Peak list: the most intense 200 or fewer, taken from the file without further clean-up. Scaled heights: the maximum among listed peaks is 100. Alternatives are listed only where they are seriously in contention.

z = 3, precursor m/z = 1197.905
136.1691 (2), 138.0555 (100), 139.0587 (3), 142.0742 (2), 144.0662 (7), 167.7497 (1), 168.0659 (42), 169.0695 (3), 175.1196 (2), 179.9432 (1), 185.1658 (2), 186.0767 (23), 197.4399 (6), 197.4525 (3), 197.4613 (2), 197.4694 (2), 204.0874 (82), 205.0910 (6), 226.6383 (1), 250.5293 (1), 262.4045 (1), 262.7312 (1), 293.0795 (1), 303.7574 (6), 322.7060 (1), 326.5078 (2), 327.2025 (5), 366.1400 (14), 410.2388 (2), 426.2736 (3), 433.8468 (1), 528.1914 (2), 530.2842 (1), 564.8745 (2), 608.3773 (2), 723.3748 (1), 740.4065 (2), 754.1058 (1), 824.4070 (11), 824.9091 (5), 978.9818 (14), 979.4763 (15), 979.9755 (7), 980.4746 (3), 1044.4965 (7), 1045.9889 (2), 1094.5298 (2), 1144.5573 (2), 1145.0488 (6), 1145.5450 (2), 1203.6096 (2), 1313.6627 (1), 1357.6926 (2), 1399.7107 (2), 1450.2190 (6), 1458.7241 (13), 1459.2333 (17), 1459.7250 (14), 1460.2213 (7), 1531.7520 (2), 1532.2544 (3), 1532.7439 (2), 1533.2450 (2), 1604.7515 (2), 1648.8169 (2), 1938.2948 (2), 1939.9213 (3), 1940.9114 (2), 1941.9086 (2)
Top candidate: VLN[Glycan:HexNAc2Hex2Fuc1]VTVMPPDQC[Carbamidomethyl]RPNSVC[Carbamidomethyl]TGVLTR via the M+2 peak
P(correct): 90%
Modified residues: an N-glycan of composition HexNAc2Hex2Fuc1 on N3, carbamidomethylation on C12 and carbamidomethylation on C18
Formula: C147H249N37O60S3
Monoisotopic mass: 3588.6733 Da
Share of listed intensity explained: 88%
Bonds covered: 7 of 23
Protein match: Azurocidin (AZU1, A0A3Q2HZX9)
Protein positions: 168-191
Protein's organism: Equus caballus
Precursor neutral mass: 3590.693 Da (M+2 peak)
Ion assignments:
- HexNAc fragment, 138.0555
- HexNAc fragment 13C, 139.0587
- HexNAc fragment, 144.0662
- HexNAc-2H2O, 168.0659
- HexNAc-2H2O 13C, 169.0695
- y1, 175.1196
- a2, 185.1658
- HexNAc-H2O, 186.0767
- HexNAc, 204.0874
- HexNAc 13C, 205.0910
- b3, 327.2025
- HexHexNAc, 366.1400
- b4, 426.2736
- Hex2HexNAc, 528.1914
- b6-18, 608.3773
- b7-17, 740.4065
- y14(2+), 824.4070
- y14(2+) 13C, 824.9091
- y17(2+), 978.9818
- y17(2+) 13C, 979.4763
- y17(2+) 13C2, 979.9755
- y17(2+) 13C3, 980.4746
- y18(2+), 1044.4965
- Y3(3+), 1094.5298
- y20(2+), 1144.5573
- y20(2+) 13C, 1145.0488
- y20(2+) 13C2, 1145.5450
- y11, 1203.6096
- Y1(2+), 1458.7241
- Y1(2+) 13C, 1459.2333
- Y1(2+) 13C2, 1459.7250
- Y1(2+) 13C3, 1460.2213
- Y1+Fuc(2+), 1531.7520
- Y1+Fuc(2+) 13C, 1532.2544
- Y1+Fuc(2+) 13C2, 1532.7439
- Y1+Fuc(2+) 13C3, 1533.2450
- y17-17, 1939.9213
- y17-17 13C, 1940.9114
- y17-17 13C2, 1941.9086

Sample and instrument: The sample was taken from Equus caballus. The sample: material: dental pulp of cheek tooth; extract: guanidine hydrochloride extract. Proteolysis was carried out with trypsin. Acquired on Q Exactive HF.